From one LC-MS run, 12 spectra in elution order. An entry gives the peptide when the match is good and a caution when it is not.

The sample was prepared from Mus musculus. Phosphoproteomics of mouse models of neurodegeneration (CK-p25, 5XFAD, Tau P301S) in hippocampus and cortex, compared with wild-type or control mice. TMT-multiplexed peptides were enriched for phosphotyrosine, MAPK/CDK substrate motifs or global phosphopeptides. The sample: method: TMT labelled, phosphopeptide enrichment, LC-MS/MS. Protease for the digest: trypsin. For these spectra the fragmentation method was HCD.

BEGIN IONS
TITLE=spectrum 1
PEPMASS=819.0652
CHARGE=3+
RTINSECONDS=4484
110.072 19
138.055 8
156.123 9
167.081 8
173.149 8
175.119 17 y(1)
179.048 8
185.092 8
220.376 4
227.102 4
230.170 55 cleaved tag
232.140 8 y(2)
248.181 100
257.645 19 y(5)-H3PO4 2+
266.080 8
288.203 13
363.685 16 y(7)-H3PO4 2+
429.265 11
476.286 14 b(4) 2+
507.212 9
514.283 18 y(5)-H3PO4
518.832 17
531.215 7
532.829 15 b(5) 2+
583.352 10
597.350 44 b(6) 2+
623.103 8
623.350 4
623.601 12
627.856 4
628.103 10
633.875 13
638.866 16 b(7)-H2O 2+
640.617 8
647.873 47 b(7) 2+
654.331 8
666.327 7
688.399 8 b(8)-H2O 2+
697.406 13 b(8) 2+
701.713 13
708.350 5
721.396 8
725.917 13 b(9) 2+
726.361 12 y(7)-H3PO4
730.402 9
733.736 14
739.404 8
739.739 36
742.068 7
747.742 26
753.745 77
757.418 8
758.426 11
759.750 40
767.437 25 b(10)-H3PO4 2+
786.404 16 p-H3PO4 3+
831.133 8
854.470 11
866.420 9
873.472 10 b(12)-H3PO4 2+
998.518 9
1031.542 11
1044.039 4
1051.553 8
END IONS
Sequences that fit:
1. [TMT6plex]-YK[TMT6plex]NSLETVGT[Phospho]PDS[Phospho]GRGR, 0.95
Chemical formula: C92[13C]8H167N27[15N]2O38P2 | Matched intensity: 36% | From protein: Synaptotagmin-7 (Syt7, Q9R0N7) | Protein's organism: Mus musculus

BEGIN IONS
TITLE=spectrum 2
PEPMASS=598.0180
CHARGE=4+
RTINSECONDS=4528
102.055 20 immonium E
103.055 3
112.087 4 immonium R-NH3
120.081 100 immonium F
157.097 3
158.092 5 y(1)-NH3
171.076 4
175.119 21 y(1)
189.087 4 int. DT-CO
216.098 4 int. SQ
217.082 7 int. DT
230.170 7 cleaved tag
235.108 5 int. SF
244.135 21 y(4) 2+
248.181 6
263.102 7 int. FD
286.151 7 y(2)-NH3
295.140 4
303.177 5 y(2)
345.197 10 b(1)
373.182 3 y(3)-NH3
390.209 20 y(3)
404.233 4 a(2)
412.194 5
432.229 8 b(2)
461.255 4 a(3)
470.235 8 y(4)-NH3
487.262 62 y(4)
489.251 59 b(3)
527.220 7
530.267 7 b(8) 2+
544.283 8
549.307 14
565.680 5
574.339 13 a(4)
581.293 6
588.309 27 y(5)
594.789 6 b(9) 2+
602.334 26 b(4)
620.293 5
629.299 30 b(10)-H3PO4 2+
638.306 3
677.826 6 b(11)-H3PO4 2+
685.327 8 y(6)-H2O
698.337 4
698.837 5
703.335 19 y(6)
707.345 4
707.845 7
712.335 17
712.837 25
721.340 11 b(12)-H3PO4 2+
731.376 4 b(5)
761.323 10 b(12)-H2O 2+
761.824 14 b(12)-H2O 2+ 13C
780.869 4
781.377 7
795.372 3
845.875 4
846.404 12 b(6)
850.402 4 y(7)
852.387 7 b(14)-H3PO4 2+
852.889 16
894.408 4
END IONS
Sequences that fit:
1. [TMT6plex]-DSGLEDGRES[Phospho]PSFDTPSQR, 0.95
Chemical formula: C92[13C]4H151N27[15N]O41P | Matched intensity: 78% | From protein: Sodium-driven chloride bicarbonate exchanger (Slc4a10, Q5DTL9) | Protein's organism: Mus musculus

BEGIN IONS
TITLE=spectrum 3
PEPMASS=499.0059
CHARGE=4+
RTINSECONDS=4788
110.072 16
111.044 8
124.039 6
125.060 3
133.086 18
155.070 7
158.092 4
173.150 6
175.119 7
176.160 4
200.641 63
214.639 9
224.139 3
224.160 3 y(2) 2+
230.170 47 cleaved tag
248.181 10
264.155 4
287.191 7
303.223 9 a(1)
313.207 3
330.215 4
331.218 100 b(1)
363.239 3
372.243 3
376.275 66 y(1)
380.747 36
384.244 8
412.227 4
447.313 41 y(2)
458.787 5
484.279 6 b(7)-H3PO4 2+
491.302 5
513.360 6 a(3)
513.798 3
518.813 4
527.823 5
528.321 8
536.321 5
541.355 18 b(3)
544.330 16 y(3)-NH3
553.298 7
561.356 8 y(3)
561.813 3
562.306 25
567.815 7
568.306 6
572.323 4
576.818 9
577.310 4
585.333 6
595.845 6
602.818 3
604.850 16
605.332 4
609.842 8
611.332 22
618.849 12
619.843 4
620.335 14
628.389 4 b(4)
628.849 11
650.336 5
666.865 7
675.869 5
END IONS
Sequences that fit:
1. [TMT6plex]-TPLSNS[Phospho]RSS[Phospho]LNAK[TMT6plex], 0.40
2. [TMT6plex]-TPLSNS[Phospho]RS[Phospho]SLNAK[TMT6plex], 0.35
3. [TMT6plex]-TPLSNSRS[Phospho]S[Phospho]LNAK[TMT6plex], 0.10
4. [TMT6plex]-TPLS[Phospho]NSRSS[Phospho]LNAK[TMT6plex], 0.05
Same sequence; the site is what is uncertain.
From protein: A-type voltage-gated potassium channel KCND2 (Kcnd2, Q9Z0V2) | Protein's organism: Mus musculus

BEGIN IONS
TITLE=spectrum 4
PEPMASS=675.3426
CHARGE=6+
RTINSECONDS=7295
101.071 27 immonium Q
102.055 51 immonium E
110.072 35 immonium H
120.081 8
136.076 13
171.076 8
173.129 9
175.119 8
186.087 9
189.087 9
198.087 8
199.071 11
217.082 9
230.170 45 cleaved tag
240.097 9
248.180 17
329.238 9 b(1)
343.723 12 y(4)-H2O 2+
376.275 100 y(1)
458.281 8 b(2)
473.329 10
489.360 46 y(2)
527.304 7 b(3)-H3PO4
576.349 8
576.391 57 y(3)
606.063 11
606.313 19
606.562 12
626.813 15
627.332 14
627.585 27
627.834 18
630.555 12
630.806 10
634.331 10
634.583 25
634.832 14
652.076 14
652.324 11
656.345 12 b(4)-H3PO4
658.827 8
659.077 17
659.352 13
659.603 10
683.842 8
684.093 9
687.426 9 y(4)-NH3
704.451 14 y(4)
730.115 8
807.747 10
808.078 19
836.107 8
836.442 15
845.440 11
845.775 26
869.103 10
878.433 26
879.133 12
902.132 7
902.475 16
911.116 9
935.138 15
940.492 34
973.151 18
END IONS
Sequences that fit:
1. [TMT6plex]-VES[Phospho]EES[Phospho]GDEEGK[TMT6plex]K[TMT6plex]HGGGGIVANLSEQSLK[TMT6plex], 0.70
2. [TMT6plex]-VES[Phospho]EESGDEEGK[TMT6plex]K[TMT6plex]HGGGGIVANLS[Phospho]EQSLK[TMT6plex], 0.15
Same sequence; the site is what is uncertain.
From protein: Protein phosphatase 1 regulatory subunit 7 (Ppp1r7, Q3UM45) | Protein's organism: Mus musculus

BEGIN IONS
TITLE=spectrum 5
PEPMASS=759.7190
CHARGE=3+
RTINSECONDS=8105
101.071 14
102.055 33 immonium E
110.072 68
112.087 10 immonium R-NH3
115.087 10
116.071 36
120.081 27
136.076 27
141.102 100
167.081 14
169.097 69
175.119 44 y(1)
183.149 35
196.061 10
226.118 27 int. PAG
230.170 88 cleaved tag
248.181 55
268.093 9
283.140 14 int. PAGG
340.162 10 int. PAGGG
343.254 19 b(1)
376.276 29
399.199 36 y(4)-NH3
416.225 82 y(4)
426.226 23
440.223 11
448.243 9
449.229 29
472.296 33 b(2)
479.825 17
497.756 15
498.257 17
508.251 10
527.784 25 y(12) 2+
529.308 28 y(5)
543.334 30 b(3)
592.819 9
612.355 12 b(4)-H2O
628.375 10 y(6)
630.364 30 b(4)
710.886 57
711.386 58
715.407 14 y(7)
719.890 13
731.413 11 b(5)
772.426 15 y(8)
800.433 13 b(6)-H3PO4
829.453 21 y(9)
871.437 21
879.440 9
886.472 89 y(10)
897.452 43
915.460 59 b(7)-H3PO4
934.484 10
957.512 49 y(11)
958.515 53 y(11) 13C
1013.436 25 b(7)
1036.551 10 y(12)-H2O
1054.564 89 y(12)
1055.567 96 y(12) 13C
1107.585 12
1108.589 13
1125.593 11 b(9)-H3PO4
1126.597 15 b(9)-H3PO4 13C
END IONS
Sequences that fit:
1. [TMT6plex]-LEASTS[Phospho]DPLPAGGGSVLPGSR, 0.90
2. [TMT6plex]-LEAST[Phospho]SDPLPAGGGSVLPGSR, 0.10
Same sequence; the site is what is uncertain.
Chemical formula: C91[13C]4H159N25[15N]O36P | Matched intensity: 56% | From protein: PH and SEC7 domain-containing protein 1 (Psd, Q5DTT2) | Protein's organism: Mus musculus

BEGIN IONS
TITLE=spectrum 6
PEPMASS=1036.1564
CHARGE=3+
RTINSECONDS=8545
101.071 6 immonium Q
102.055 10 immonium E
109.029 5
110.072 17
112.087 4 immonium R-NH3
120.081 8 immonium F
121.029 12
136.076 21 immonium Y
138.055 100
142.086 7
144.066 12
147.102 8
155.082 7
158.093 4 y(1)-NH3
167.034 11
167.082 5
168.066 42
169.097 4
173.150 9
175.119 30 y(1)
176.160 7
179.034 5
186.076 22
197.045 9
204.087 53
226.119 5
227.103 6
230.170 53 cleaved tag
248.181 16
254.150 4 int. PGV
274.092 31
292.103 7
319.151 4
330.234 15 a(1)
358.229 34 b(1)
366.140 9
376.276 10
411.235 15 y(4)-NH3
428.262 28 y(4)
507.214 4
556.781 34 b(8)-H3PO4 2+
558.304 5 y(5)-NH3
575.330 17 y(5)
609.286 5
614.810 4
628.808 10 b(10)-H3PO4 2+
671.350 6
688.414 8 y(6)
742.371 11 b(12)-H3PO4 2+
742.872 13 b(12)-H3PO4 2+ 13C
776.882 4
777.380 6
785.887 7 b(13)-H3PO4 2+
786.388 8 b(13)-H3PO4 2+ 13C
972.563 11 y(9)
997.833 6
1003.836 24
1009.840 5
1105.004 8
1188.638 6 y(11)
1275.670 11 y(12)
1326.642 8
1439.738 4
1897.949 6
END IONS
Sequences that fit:
1. [TMT6plex]-QPS[Phospho]RESTDGSINSYSSEGNLIFPGVR, 0.35
2. [TMT6plex]-QPSRES[Phospho]TDGSINSYSSEGNLIFPGVR, 0.30
3. [TMT6plex]-QPSREST[Phospho]DGSINSYSSEGNLIFPGVR, 0.20
Same sequence; the site is what is uncertain.
From protein: Regulating synaptic membrane exocytosis protein 1 (Rims1, Q99NE5) | Protein's organism: Mus musculus

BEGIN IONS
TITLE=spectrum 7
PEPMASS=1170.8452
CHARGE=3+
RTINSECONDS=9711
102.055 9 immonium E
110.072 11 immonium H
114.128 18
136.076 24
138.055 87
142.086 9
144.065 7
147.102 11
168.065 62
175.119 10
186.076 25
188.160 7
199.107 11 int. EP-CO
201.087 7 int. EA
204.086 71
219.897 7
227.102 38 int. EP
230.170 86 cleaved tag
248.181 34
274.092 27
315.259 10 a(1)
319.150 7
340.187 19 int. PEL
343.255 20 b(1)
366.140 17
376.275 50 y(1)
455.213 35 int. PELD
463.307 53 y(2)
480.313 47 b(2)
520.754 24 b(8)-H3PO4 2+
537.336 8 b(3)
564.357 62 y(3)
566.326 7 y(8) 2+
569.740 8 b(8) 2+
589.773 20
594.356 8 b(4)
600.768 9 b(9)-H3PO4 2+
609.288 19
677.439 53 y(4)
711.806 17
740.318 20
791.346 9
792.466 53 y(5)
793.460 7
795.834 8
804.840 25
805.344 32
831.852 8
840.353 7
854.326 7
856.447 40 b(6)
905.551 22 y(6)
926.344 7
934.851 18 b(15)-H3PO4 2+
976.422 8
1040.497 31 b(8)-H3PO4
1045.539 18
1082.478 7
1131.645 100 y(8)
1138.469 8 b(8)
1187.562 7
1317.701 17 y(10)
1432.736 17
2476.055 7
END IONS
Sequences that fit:
1. [TMT6plex]-LHGGFDS[Phospho]DC[Carbamidomethyl]S[Phospho]EDGEALNGEPELDLTSK[TMT6plex], 0.99
Chemical formula: C135[13C]8H224N34[15N]2O60P2S | Matched intensity: 56% | From protein: GTP-binding protein 1 (Gtpbp1, O08582) | Protein's organism: Mus musculus

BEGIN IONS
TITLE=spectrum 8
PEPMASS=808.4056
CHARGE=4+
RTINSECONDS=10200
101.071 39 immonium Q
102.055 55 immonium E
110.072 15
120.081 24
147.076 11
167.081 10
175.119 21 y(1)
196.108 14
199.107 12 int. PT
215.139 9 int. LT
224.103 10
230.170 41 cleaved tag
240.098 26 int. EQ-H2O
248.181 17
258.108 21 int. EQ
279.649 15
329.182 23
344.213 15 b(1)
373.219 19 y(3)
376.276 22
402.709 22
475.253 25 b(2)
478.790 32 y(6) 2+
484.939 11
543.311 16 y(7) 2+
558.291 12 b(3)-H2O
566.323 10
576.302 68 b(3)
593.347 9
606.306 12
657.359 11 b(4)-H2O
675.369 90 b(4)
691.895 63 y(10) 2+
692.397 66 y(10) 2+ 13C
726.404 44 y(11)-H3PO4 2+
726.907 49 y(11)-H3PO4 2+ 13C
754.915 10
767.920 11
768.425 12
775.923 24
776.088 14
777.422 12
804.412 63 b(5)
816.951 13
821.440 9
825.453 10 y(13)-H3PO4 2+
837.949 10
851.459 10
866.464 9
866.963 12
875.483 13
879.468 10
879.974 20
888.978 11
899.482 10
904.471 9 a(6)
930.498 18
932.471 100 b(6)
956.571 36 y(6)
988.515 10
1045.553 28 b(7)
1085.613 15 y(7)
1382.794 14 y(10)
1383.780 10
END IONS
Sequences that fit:
1. [TMT6plex]-NMTVEQLLTGS[Phospho]PTS[Phospho]PTVEPEK[TMT6plex]PTR, 0.80
2. [TMT6plex]-NMTVEQLLT[Phospho]GSPTS[Phospho]PTVEPEK[TMT6plex]PTR, 0.10
Same sequence; the site is what is uncertain.
From protein: (E3-independent) E2 ubiquitin-conjugating enzyme UBE2O (Ube2o, Q6ZPJ3) | Protein's organism: Mus musculus

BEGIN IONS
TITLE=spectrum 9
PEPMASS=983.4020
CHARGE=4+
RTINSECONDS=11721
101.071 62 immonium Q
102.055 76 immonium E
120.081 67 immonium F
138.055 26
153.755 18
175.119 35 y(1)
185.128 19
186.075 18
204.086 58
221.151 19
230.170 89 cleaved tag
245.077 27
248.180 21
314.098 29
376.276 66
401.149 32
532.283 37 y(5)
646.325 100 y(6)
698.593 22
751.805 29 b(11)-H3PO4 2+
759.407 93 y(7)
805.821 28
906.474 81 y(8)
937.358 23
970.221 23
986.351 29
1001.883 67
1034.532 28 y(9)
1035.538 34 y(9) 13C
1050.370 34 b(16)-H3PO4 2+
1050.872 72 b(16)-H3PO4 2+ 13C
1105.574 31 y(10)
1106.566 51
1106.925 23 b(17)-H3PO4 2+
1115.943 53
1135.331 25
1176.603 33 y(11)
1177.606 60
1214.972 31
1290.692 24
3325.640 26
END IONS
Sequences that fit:
1. [TMT6plex]-VREDDEDS[Phospho]DDDGS[Phospho]DEEIDESLAAQFLNSGNVR, 0.85
2. [TMT6plex]-VREDDEDS[Phospho]DDDGSDEEIDES[Phospho]LAAQFLNSGNVR, 0.05
Same sequence; the site is what is uncertain.
Chemical formula: C149[13C]4H239N42[15N]O74P2 | Matched intensity: 54% | From protein: E3 ubiquitin-protein ligase TRIP12 (Trip12, G5E870) | Protein's organism: Mus musculus

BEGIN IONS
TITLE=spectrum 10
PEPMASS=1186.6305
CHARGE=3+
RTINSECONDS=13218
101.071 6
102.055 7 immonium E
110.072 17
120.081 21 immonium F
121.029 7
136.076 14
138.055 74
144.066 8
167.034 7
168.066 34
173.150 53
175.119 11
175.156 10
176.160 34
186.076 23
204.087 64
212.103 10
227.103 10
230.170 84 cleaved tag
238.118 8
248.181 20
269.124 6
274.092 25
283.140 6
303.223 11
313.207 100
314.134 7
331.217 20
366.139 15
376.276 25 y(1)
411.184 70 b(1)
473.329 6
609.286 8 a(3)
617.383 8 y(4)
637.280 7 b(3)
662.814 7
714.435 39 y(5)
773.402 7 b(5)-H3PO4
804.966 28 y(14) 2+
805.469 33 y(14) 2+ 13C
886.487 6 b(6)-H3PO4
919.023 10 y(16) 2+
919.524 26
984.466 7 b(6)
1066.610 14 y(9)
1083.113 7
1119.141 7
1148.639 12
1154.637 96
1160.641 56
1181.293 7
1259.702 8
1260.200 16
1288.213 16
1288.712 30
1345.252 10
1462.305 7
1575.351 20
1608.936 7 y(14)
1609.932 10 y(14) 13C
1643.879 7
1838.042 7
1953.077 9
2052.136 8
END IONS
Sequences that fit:
1. [TMT6plex]-T[Phospho]PESFLGPNAALVDLDSLVSRPGPTPPGSK[TMT6plex], 0.85
Chemical formula: C150[13C]8H256N37[15N]2O51P | Matched intensity: 29% | From protein: Epsin-1 (Epn1, Q80VP1) | Protein's organism: Mus musculus

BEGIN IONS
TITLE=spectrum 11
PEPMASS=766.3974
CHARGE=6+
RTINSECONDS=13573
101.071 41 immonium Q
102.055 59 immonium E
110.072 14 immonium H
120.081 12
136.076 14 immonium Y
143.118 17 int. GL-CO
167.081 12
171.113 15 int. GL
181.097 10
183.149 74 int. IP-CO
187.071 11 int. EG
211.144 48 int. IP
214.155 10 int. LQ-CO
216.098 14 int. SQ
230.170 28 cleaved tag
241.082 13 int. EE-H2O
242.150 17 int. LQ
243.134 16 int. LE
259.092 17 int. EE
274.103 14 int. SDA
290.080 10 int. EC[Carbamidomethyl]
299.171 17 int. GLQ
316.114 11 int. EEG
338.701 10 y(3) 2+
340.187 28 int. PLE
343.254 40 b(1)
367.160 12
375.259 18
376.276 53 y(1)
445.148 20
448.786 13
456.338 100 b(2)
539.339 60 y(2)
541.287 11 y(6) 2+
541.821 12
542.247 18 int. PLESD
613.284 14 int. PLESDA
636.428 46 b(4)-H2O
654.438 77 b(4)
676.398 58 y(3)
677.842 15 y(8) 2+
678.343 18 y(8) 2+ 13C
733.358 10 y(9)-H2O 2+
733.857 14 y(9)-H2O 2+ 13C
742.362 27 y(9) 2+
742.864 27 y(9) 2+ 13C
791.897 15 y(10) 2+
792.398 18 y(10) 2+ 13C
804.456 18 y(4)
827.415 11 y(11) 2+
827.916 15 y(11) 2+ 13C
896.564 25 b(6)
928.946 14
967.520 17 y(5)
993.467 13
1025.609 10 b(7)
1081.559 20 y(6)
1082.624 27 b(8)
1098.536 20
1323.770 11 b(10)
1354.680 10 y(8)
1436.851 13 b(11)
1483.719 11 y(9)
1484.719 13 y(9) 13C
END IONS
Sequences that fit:
1. [TMT6plex]-IIPTLEEGLQLPS[Phospho]PTATSQLPLESDAVEC[Carbamidomethyl]LNYQHYK[TMT6plex], 0.55
2. [TMT6plex]-IIPTLEEGLQLPSPTATSQLPLES[Phospho]DAVEC[Carbamidomethyl]LNYQHYK[TMT6plex], 0.15
3. [TMT6plex]-IIPTLEEGLQLPSPTATS[Phospho]QLPLESDAVEC[Carbamidomethyl]LNYQHYK[TMT6plex], 0.10
4. [TMT6plex]-IIPTLEEGLQLPSPT[Phospho]ATSQLPLESDAVEC[Carbamidomethyl]LNYQHYK[TMT6plex], 0.05
Same sequence; the site is what is uncertain.
From protein: Heterogeneous nuclear ribonucleoprotein K (Hnrnpk, P61979) | Protein's organism: Mus musculus

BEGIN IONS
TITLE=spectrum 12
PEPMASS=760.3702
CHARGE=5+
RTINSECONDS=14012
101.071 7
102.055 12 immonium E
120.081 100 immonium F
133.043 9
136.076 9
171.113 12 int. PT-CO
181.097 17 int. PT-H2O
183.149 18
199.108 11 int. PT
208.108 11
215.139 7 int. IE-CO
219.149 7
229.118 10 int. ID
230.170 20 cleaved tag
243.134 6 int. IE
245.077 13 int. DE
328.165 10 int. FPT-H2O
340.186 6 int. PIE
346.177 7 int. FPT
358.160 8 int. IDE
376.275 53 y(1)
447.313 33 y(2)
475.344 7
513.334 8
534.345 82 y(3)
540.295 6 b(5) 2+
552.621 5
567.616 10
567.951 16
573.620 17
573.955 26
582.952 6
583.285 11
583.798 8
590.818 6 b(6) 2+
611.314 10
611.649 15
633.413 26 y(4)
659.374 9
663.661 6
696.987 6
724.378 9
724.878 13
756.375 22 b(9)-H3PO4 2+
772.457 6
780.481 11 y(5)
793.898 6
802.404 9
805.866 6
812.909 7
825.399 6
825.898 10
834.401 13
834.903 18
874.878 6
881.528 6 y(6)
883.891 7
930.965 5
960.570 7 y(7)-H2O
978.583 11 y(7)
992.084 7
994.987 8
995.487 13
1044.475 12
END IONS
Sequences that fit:
1. [TMT6plex]-M[Oxidation]K[TMT6plex]ESETFS[Phospho]DSS[Phospho]PIEIIDEFPTFVSAK[TMT6plex], 0.60
2. [TMT6plex]-M[Oxidation]K[TMT6plex]ESETFS[Phospho]DS[Phospho]SPIEIIDEFPTFVSAK[TMT6plex], 0.15
3. [TMT6plex]-M[Oxidation]K[TMT6plex]ESETFSDS[Phospho]S[Phospho]PIEIIDEFPTFVSAK[TMT6plex], 0.10
Same sequence; the site is what is uncertain.
From protein: Reticulon-4 (Rtn4, Q99P72) | Protein's organism: Mus musculus